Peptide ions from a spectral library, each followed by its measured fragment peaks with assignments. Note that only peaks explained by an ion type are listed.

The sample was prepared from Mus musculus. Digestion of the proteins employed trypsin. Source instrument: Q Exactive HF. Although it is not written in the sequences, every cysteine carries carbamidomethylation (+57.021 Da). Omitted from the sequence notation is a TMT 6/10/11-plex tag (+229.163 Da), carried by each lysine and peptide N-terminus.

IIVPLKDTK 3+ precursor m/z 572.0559
pic 230.170 / 100 "cleaved tag",
pic 315.260 / 26 "a1",
pic 343.255 / 40 "b1",
pic 376.276 / 13 "y1",
pic 428.344 / 6 "a2",
pic 456.339 / 42 "b2",
pic 477.324 / 32 "y2",
pic 527.413 / 4 "a3",
pic 555.408 / 27 "b3",
pic 568.404 / 3 "internal-PLK",
pic 580.376 / 28 "y6++",
pic 592.352 / 10 "y3",
pic 619.418 / 6 "b7++",
pic 629.912 / 9 "y7++",
pic 683.430 / 9 "internal-PLKD",
pic 686.454 / 5 "y8++",
pic 1159.749 / 14 "y6"
Estimated confidence: 0.99

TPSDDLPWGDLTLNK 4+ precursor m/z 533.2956
pic 159.092 / 12 "immonium W",
pic 201.124 / 10 "internal-DL-CO",
pic 215.139 / 4 "internal-LT",
pic 229.119 / 3 "internal-DL",
pic 230.171 / 64 "cleaved tag",
pic 256.145 / 20 "internal-PW-CO",
pic 284.140 / 21 "internal-PW",
pic 303.223 / 8 "a1",
pic 331.219 / 36 "b1",
pic 341.161 / 6 "internal-PWG",
pic 359.136 / 8 "internal-WGD",
pic 376.276 / 51 "y1",
pic 415.148 / 5 "internal-PSDD",
pic 456.189 / 24 "internal-PWGD",
pic 473.294 / 9 "y2-NH3",
pic 490.320 / 53 "y2",
pic 497.294 / 2 "b3-H2O",
pic 515.303 / 8 "b3",
pic 569.271 / 2 "internal-PWGDL",
pic 586.378 / 2 "y3-NH3",
pic 603.402 / 16 "y3",
pic 630.330 / 17 "b4",
pic 704.450 / 6 "y4",
pic 727.349 / 2 "b5-H2O",
pic 745.358 / 100 "b5",
pic 817.538 / 2 "y5",
pic 830.447 / 3 "a6",
pic 858.439 / 23 "b6",
pic 989.583 / 7 "y7"
Estimated confidence: 0.99